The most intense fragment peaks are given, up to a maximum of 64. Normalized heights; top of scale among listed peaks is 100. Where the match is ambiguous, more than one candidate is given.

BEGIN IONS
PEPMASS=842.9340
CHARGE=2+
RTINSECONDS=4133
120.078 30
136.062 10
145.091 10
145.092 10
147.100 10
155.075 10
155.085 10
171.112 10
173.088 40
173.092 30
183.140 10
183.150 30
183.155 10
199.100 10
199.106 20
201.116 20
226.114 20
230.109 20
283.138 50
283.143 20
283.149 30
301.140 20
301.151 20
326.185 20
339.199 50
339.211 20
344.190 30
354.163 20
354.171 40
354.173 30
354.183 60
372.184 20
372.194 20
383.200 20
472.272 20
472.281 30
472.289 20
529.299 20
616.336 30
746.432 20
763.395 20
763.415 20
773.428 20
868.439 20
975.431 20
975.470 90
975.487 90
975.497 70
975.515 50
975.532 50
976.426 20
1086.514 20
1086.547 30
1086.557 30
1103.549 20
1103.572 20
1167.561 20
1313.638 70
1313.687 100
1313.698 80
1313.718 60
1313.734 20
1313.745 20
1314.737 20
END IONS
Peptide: TAAGAPLQPDFSGPLDK (0.99)
Modifications: none | Calculated mass: 1683.8468 Da | Backbone bonds with an ion: 9 of 16 | Taxon: Chlamydomonas reinhardtii | Observed mass: 1683.853 Da | Peptide ends: one end was not made by the enzyme | Stretches of unproven order: T1-A2, A3-G4, P6-L7, P9-D10, P14-K17
Annotation:
155.09 → b2-H2O
173.09 → b2
283.14 → b4-H2O
301.15 → b4
354.17 → b5-H2O
372.18 → b5
472.28 → y4
529.30 → y5
616.34 → y6
763.40 → y7
975.47 → y9
1086.51 → y10-NH3
1103.55 → y10
1313.69 → y12

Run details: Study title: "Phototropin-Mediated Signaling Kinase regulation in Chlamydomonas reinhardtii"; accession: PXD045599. The biological material was derived from Chlamydomonas reinhardtii. Peptides were generated by digestion with trypsin. Measured on TripleTOF 5600.